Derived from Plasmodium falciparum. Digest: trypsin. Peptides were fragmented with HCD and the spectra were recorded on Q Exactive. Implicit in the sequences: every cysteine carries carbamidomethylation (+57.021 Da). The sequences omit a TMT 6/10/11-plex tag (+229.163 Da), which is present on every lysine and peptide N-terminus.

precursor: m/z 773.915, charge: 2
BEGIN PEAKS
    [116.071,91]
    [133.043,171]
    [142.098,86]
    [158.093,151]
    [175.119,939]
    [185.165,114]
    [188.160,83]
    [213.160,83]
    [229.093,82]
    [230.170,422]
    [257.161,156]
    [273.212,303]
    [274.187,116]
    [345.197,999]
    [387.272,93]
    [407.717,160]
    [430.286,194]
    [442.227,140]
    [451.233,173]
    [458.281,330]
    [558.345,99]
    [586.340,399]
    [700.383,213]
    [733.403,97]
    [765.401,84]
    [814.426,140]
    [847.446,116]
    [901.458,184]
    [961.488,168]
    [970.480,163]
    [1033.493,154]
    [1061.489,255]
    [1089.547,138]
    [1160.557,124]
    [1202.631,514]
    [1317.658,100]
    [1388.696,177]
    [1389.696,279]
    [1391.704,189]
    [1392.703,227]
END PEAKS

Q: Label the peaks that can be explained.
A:
C(cam) immonium 133.04
y1-NH3 158.09
y1 175.12
internal VI-CO 185.17
internal VI 213.16
internal NN 229.09
whole tag 230.17
y2-NH3 257.16
y2 274.19
b1 345.20
y3 387.27
a2 430.29
b2 458.28
a3 558.35
b3 586.34
b4 700.38
y6 733.40
parent-NH3²⁺ 765.40
b5 814.43
y7 847.45
b6 901.46
y8 961.49
a7 1033.49
b7 1061.49
y9 1089.55
b8 1160.56
y10 1202.63

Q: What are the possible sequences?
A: {"DLQNNSCVIVR": "99%"}

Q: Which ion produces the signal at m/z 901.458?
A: The ion observed at m/z 901.458 is b6. It represents the first 6 residues (DLQNNS), charge 1+.

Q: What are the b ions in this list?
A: b1, b2, b3, b4, b5, b6, b7 and b8.

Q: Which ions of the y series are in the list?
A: y1, y2, y3, y6, y7, y8, y9 and y10.

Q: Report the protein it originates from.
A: Proline--tRNA ligase (proRS, Q8I5R7), residues 605 to 615.